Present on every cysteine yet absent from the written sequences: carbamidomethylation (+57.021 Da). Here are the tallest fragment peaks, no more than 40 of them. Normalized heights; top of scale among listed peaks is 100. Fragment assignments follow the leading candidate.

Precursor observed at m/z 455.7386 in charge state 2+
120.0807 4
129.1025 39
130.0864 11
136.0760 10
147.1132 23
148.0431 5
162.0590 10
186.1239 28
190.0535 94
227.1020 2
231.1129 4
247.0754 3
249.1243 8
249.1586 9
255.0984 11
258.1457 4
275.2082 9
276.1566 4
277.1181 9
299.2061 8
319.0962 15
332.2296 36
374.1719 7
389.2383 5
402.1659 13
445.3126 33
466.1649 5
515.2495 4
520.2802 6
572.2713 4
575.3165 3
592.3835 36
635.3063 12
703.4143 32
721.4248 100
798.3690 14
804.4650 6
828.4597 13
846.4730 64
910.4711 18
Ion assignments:
120.0807  F immonium
129.1025  y1-H2O
130.0864  y1-NH3
147.1132  y1
162.0590  a1
186.1239  internal GK
190.0535  b1
249.1243  internal EF-CO
255.0984  b2-CH4SO
275.2082  y2
277.1181  internal EF
299.2061  internal LGK
319.0962  b2
332.2296  y3
374.1719  b6-NH3++
402.1659  b3-CH4SO
445.3126  y4
466.1649  b3
515.2495  b4-CH4SO
572.2713  b5-CH4SO
592.3835  y5
703.4143  y6-H2O
721.4248  y6
910.4711  precursor
Top hit: (ac)-M(ox)EFLGKK 99%
Modified residues: acetylation on the N-terminus and oxidation on M1
Molecular formula: C41H67N9O12S
Monoisotopic mass: 909.4630 Da
Bonds covered: 6 of 6
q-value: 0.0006
From protein: Fatty acid-binding protein, muscle (LOC113493519, A0A7E5VGA5)
Taxon: Trichoplusia ni

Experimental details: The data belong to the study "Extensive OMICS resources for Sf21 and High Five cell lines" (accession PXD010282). Organisms in this study: Spodoptera frugiperda and Trichoplusia ni. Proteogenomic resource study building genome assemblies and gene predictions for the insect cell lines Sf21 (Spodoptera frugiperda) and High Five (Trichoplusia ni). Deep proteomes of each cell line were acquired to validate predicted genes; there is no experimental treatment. The sample was digested using trypsin. Fragments with a clear isotope pattern were recalculated as singly charged ions.